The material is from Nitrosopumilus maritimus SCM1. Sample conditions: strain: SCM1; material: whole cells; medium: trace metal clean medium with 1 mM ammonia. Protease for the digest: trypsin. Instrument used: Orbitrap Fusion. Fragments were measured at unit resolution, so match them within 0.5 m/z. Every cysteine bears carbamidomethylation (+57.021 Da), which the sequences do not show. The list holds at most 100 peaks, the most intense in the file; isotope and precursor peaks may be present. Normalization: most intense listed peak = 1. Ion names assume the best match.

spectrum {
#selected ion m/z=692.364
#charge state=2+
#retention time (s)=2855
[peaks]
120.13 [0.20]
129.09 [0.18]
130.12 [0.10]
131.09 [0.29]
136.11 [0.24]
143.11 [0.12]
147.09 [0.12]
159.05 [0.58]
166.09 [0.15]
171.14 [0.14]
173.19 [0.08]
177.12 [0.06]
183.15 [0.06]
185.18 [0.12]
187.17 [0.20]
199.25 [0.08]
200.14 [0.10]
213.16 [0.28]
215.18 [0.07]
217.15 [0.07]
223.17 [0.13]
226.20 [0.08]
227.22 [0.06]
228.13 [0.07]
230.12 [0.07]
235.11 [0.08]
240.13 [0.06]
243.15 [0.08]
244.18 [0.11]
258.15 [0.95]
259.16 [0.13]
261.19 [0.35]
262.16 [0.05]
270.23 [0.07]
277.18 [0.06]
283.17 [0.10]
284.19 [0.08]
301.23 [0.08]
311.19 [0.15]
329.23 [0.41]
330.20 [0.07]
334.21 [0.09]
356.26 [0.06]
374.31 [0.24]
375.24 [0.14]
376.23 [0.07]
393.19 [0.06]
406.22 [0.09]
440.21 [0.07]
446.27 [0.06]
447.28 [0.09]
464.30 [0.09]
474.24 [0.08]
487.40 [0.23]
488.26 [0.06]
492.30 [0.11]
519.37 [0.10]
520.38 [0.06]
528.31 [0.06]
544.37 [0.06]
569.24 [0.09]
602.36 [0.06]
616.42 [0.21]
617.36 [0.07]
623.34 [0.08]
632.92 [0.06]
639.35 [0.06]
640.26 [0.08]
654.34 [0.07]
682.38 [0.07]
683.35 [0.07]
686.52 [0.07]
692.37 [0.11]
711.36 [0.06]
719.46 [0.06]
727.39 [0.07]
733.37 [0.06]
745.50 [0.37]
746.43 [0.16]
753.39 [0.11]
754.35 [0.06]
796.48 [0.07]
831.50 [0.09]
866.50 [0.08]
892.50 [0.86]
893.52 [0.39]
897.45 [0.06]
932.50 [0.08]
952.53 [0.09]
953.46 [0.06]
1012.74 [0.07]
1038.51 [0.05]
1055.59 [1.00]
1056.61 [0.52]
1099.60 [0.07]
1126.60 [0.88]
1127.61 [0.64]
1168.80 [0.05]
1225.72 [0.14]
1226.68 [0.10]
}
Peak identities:
y1 147.09
y2 261.19
y3 374.31
y4 487.40
y5 616.42
y6 745.50
y7 892.50
y8 1055.59
y8^2+ 528.31
y9 1126.60
y10 1225.72
b2 159.05
b3 258.15
b4 329.23
b5 492.30
b6 639.35
b8 897.45
y1-18 129.09
y2-18 243.15
y2-17 244.18
y3-18 356.26
y6-18 727.39
y8-17 1038.51
b3-18 240.13
b4-18 311.19
b5-18 474.24
a2 131.09
a3 230.12
a4 301.23
a5 464.30
imm. F 120.13
imm. Y 136.11
y4 13C 488.26
y5 13C 617.36
y6 13C 746.43
y7 13C 893.52
y8 13C 1056.61
y9 13C 1127.61
y10 13C 1226.68
Possible sequences:
1. SAVAYFEELLNK [99%]
Mods: none
Formula: C64H98N14O20
Calculated monoisotopic mass: 1382.7082 Da
Matched intensity: 66%
Bonds covered: 10 of 11
Observed mass: 1382.713 Da
Order not shown by the fragments: S1-A2